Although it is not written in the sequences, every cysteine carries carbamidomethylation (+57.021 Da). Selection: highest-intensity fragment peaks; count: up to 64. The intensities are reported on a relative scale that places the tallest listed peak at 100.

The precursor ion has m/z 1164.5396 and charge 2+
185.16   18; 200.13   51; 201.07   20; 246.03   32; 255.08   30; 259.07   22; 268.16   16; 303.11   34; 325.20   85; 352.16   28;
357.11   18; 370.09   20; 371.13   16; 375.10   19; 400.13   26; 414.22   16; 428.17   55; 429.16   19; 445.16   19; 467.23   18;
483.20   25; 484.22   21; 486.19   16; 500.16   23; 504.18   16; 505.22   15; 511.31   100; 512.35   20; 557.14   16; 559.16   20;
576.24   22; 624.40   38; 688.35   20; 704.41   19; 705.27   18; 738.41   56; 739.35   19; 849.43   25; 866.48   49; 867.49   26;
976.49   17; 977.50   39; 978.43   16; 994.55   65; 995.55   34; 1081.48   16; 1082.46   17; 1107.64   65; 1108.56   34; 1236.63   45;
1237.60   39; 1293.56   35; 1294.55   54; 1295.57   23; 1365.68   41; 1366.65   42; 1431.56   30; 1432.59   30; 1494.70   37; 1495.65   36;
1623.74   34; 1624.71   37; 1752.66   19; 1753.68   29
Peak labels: y2 = 268.16, y3 = 325.20, y4 = 511.31, y5 = 624.40, y6 = 738.41, y7 = 866.48, y8 = 994.55, y9 = 1107.64, y10 = 1236.63, y11 = 1365.68, y12 = 1494.70, y13 = 1623.74, b3 = 200.13, b5 = 445.16, b6 = 576.24, b7 = 705.27, y7-NH3 = 849.43, y8-H2O = 976.49, y8-NH3 = 977.50, b5-NH3 = 428.17, b6-NH3 = 559.16, b7-NH3 = 688.35, a4 = 303.11, b5-NH3 13C = 429.16, y4 13C = 512.35, y6 13C = 739.35, y7 13C = 867.49, y8-NH3 13C = 978.43, y8 13C = 995.55, y9 13C = 1108.56, y10 13C = 1237.60, y11 13C = 1366.65, y12 13C = 1495.65, y13 13C = 1624.71
Best match: AAGMNMEEEEELQQNLWGLK(+8)
Confidence in the match: firm
Modified residues: a heavy SILAC label on K20
Error: -0.3 ppm
Matched intensity: 65%
Bond coverage: 15 of 19
Source protein: Translation initiation factor eIF2B subunit epsilon (EIF2B5, Q13144)
Taxon: Homo sapiens

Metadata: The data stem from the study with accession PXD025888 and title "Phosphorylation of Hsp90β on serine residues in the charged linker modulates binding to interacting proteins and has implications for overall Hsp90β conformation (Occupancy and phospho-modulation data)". Sample: Homo sapiens. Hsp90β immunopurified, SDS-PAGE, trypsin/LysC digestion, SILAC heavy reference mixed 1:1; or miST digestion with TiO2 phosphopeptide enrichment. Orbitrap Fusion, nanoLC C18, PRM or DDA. The instrument in this experiment was Orbitrap Fusion. Fragment tolerance: 0.5 m/z.